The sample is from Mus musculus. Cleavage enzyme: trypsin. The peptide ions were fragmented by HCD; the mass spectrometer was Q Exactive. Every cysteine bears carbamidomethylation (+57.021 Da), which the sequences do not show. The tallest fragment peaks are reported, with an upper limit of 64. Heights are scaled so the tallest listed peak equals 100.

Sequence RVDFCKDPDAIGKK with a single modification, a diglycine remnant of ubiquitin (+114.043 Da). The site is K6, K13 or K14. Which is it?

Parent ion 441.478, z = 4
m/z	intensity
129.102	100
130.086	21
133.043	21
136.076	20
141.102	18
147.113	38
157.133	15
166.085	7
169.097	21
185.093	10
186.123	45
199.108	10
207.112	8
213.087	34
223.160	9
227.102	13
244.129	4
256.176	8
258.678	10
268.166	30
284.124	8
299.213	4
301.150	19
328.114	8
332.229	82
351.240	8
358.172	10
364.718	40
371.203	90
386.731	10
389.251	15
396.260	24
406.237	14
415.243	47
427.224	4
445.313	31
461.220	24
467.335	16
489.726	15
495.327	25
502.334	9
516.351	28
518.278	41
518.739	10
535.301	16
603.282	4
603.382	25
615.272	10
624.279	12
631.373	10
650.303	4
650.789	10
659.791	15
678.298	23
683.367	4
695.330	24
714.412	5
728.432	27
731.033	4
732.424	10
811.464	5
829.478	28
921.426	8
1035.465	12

The modification is located at K6, i.e. RVDFCK[GG]DPDAIGKK. ion(s): y3 at 332.229, y7²⁺ at 364.718 and y4 at 445.313 | fits: K6 | does not fit: K13. y1 at 147.113, y3 at 332.229 and y7²⁺ at 364.718 can be explained by K6 but not by K14.

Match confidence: confident
Peak identities:
| m/z | ion |
|---|---|
| 129.102 | y1-H2O |
| 130.086 | y1-NH3 |
| 133.043 | imm C(cam) |
| 147.113 | y1 |
| 185.093 | int. DP-CO |
| 186.123 | int. GK |
| 213.087 | int. DP |
| 223.160 | y4²⁺ |
| 256.176 | b2 |
| 258.678 | y5²⁺ |
| 284.124 | int. PDA |
| 328.114 | int. DPD |
| 332.229 | y3 |
| 358.172 | int. K[GG]D |
| 364.718 | y7²⁺ |
| 371.203 | b3 |
| 445.313 | y4 |
| 516.351 | y5 |
| 615.272 | b9-H2O²⁺ |
| 624.279 | b9²⁺ |
| 631.373 | y6 |
| 650.303 | a5 |
| 650.789 | b10-H2O²⁺ |
| 659.791 | b10²⁺ |
| 678.298 | b5 |
| 728.432 | y7 |
| 1035.465 | b7 |